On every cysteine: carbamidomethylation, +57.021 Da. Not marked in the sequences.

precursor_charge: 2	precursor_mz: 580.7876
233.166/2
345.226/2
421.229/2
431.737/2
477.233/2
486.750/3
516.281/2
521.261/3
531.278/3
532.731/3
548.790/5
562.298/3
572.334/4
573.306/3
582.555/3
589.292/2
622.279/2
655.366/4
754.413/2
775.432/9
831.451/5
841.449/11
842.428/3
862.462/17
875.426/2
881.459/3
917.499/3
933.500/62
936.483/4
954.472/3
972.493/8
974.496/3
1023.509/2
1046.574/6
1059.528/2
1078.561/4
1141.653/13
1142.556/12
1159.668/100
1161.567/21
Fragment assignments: 754.413 (y5) | 841.449 (y6) | 421.229 (y6++) | 972.493 (y7) | 486.750 (y7++) | 1059.528 (y8) | 954.472 (y7-H2O) | 521.261 (y8-H2O++) | 548.790 (parent-CH4SO++)
Proposed sequence: TSMSK[+86.0368]M[+15.9949]FVK - very low; else TSMSKM[+15.9949]FVK[+86.0368] - very low
Precursor neutral mass: 1159.561 Da

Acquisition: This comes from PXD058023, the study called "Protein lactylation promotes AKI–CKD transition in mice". This sample is of Mus musculus origin. The sample: material: kidney. Digestion protease: trypsin. Spectra from timsTOF Pro. The software merged each recognised isotope cluster into one peak at charge 1.